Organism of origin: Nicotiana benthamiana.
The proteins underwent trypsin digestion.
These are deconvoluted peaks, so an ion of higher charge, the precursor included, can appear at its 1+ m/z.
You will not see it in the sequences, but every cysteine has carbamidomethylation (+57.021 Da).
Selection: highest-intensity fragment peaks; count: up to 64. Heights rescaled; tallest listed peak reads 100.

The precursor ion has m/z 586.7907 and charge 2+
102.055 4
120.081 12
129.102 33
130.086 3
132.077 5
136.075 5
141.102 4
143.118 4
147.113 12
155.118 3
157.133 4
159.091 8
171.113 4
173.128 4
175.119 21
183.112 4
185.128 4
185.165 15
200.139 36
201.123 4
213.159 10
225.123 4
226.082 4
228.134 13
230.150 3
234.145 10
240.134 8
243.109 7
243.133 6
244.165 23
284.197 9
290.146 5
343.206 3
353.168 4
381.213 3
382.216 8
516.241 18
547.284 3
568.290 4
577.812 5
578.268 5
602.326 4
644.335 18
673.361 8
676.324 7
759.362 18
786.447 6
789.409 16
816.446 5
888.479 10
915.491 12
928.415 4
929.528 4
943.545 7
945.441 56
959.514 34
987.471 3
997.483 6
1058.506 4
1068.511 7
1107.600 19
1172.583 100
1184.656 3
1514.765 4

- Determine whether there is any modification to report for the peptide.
  None.

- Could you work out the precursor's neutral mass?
  That works out to 1171.567 Da: (m/z − 1.00728) × 2.

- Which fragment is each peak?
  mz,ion
175.12,y1 +R
290.15,y2 +D
516.24,y4 +PE
644.34,y5 +K
759.36,y6 +D
945.44,y7 +W
228.13,b2 +NI
928.42,y7-NH3
200.14,a2
578.27,prec-NH3^2+
102.06,immonium E
159.09,immonium W

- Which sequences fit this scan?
  NIWDKPEDR
Posterior probability: 0.99
Also possible: n/a

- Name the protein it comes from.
  Protein CURVATURE THYLAKOID 1C, chloroplastic (LOC104227360, A0A1U7WGW0, Nicotiana sylvestris), residues 62 to 70 (shared; other genes: 1).

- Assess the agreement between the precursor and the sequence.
  Taking 586.7884 as the calculated m/z, the error equals +4.0 ppm.